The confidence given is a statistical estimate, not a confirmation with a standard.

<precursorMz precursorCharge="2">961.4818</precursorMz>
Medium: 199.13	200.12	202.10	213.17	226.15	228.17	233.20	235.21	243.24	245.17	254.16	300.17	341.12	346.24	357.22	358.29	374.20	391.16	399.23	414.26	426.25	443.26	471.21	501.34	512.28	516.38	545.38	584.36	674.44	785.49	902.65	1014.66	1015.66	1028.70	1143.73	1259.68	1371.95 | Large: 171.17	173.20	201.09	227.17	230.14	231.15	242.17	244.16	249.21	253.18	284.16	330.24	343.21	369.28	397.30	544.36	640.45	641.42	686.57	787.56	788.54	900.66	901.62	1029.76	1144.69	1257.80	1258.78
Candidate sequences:
  KDPEGLFLQDNIVAEFS 99%
Mods: none | Calculated mass: 1920.9469 Da | Explained intensity: 27% | Bond coverage: 9 of 16 | Peptide ends: one end was not made by the enzyme | Residues the ladder does not order: K1-D2, E4-L6, I12-E15, F16-S17
Fragment assignments: b2-H2O (226.15), b2-NH3 (227.17), y2-H2O (235.21), b2 (244.16), y2 (253.18), b3 (341.12), b6 (640.45), b7 (787.56), b7 13C (788.54), b8 (900.66), b9 (1028.70), b10 (1143.73), b11 (1257.80)

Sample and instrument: The digest was prepared with trypsin. Note that fragmentation was by HCD. Fragments were measured at unit resolution, so match them within 0.5 m/z.